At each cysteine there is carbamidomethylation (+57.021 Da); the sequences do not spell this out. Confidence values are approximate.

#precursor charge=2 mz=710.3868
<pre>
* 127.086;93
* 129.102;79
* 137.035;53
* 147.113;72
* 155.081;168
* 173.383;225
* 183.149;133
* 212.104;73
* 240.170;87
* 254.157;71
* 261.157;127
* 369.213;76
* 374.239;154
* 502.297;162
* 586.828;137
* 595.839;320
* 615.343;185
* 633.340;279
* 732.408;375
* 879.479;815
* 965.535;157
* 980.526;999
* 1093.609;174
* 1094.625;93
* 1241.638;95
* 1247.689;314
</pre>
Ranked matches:
#1 ATGPLTFVMQLNK - high
Molecular formula: C64H106N16O18S; Calculated mass: 1418.7592 Da; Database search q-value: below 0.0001; From protein: Oligopeptide-binding protein AppA (appA1, A0A0D8FR19); Location: 165-177; Residues whose order the peaks leave open: A1-T2
Interpreted peaks:
mz,ion
129.102,y1-H2O
147.113,y1
155.081,b2-H2O
212.104,b3-H2O
261.157,y2
369.213,internal TGPL
374.239,y3
502.297,y4
586.828,y10-H2O²⁺
595.839,y10²⁺
615.343,y11-H2O²⁺
633.340,y5
732.408,y6
879.479,y7
980.526,y8
1093.609,y9
1247.689,y11

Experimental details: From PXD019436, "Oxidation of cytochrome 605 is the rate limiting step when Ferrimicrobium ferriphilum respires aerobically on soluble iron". Organism of origin: Ferrimicrobium acidiphilum DSM 19497. Proteolysis was carried out with trypsin. MS2 spectra: HCD, acquired on Orbitrap Fusion.